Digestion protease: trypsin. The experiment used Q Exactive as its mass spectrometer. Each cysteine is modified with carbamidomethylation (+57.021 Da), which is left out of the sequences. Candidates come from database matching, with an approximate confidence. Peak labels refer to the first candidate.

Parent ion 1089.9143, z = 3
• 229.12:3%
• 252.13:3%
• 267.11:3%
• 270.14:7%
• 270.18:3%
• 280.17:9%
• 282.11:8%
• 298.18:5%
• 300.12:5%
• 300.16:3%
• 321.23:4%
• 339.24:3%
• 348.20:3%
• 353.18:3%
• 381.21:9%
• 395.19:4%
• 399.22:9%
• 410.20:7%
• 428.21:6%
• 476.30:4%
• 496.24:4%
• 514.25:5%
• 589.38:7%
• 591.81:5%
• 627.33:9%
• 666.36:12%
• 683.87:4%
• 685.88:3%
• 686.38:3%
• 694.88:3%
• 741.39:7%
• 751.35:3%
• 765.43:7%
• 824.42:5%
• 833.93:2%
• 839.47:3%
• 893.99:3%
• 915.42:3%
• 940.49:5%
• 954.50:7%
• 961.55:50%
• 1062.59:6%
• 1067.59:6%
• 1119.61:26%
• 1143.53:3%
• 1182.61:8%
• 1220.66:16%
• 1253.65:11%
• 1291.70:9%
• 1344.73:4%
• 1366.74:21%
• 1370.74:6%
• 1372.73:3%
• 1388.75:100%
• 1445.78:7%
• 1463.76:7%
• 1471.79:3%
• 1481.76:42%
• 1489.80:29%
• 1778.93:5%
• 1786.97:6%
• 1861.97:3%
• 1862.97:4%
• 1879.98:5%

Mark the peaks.
666.36 (y(6)); 765.43 (y(7) +V); 961.55 (y(9) +PV); 1062.59 (y(10) +T); 1119.61 (y(11) +G); 1220.66 (y(12) +T); 1291.70 (y(13) +A); 1388.75 (y(14) +P); 694.88 (y(14)^2+); 1489.80 (y(15) +T); 1786.97 (y(18) +PSI); 893.99 (y(18)^2+); 339.24 (b(3) +KPI); 476.30 (b(4) +H); 589.38 (b(5) +L); 839.47 (b(7) +SY); 954.50 (b(8) +D); 1067.59 (b(9) +I); 1182.61 (b(10) +D); 591.81 (b(10)^2+); 1253.65 (b(11) +A); 627.33 (b(11)^2+); 1366.74 (b(12) +I); 683.87 (b(12)^2+); 1481.76 (b(13) +D); 741.39 (b(13)^2+); 1778.93 (b(16) +PSI); 1879.98 (b(17) +T); 940.49 (b(17)^2+); 1370.74 (y(14)-18); 685.88 (y(14)-18^2+); 1471.79 (y(15)-18); 321.23 (b(3)-18); 1463.76 (b(13)-18); 824.42 (b(15)-18^2+); 1861.97 (b(17)-18); 229.12 (internal DI); 252.13 (internal TPA-18); 270.14 (internal TPA); 280.17 (internal PSI-18); 282.11 (internal DPS-18); 298.18 (internal PSI); 300.12 (internal DPS); 300.16 (internal IDA); 348.20 (internal PIH); 399.22 (internal PSIT); 428.21 (internal PATGT); 686.38 (y(14)-18^2+ M+1); 1862.97 (b(17)-18 M+1)

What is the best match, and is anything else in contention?
KPIHLSYDIDAIDPSITPATGTPVVGGLTYR
Conf.: 0.99

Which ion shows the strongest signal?
Peak m/z 1388.75 -> y(14): the last 14 residues (PATGTPVVGGLTYR), charge 1+.